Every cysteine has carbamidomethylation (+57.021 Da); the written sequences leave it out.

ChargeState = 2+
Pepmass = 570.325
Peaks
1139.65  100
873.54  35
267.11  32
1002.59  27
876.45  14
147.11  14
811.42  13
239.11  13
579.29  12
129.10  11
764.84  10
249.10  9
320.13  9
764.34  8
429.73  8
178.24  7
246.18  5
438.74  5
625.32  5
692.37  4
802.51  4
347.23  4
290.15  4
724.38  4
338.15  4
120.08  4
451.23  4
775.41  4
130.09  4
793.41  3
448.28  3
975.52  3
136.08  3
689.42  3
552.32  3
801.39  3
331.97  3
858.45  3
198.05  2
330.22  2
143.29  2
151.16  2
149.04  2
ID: HEAIQLTTVK 99%
Formula: C50H86N14O16; Calculated monoisotopic mass: 1138.6346 Da; Backbone bonds with an ion: 9 of 9; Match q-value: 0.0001; Measured neutral mass: 1138.635 Da; Order not shown by the fragments: none
Matched peaks: 147.11 is y1, 246.18 is y2, 347.23 is y3, 448.28 is y4, 689.42 is y6, 802.51 is y7, 873.54 is y8, 1002.59 is y9, 267.11 is b2, 338.15 is b3, 451.23 is b4, 579.29 is b5, 290.15 is b5++, 692.37 is b6, 793.41 is b7, 129.10 is y1-H2O, 130.09 is y1-NH3, 249.10 is b2-H2O, 320.13 is b3-H2O, 775.41 is b7-H2O, 876.45 is b8-H2O, 438.74 is b8-H2O++, 975.52 is b9-H2O, 239.11 is a2, 1139.65 is p

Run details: Species listed for the study: Spodoptera frugiperda and Trichoplusia ni. Conditions of this sample: strain: High Five; material: cells; extract: tryptic peptides, high pH reversed-phase prefractionated; method: MaxQuant Andromeda peak list, HCD FTMS. Digest: trypsin. Multiply charged fragments may be listed at their singly charged m/z, since the data were charge-deconvoluted.